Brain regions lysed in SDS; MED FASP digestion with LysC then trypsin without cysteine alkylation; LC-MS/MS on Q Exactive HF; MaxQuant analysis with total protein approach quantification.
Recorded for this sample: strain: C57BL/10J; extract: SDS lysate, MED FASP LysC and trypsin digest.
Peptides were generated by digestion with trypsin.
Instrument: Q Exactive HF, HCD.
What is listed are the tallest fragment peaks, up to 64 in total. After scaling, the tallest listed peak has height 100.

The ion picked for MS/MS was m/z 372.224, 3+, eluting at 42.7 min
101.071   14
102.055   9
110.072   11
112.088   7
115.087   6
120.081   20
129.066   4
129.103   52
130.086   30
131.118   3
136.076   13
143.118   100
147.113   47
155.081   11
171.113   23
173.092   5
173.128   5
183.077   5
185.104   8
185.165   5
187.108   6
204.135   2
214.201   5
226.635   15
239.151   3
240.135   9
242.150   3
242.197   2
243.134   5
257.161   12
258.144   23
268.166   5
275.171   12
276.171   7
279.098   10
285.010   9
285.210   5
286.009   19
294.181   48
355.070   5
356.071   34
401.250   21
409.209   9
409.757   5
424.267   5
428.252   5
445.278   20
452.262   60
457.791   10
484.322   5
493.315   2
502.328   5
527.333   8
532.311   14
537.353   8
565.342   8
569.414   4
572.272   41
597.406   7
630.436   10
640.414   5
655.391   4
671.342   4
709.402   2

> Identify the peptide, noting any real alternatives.
EAIRISGIQK
Estimated probability: 99%

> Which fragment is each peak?
Imm-Q	101.071
a1	102.055
Imm-R-NH3	112.088
y1-H2O	129.103
y1-NH3	130.086
y1	147.113
a2	173.092
b2-H2O	183.077
b4-H2O^2+	226.635
y2-H2O	257.161
y2-NH3	258.144
y2	275.171
y7^2+	401.250
y4-NH3	428.252
y4	445.278
b4-H2O	452.262
y8^2+	457.791
y9^2+	493.315
y5	532.311
b5-H2O	565.342
b7-H2O	709.402

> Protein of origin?
Cholesterol transporter ABCA5 (Abca5, Q8K448), residues 476 to 485.

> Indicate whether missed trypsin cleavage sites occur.
1, on the C-terminal side of R4.

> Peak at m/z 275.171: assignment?
Peak m/z 275.171 -> y2: the last 2 residues (QK), charge 1+.

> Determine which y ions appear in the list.
y1, y2, y4, y5, y7, y8 and y9.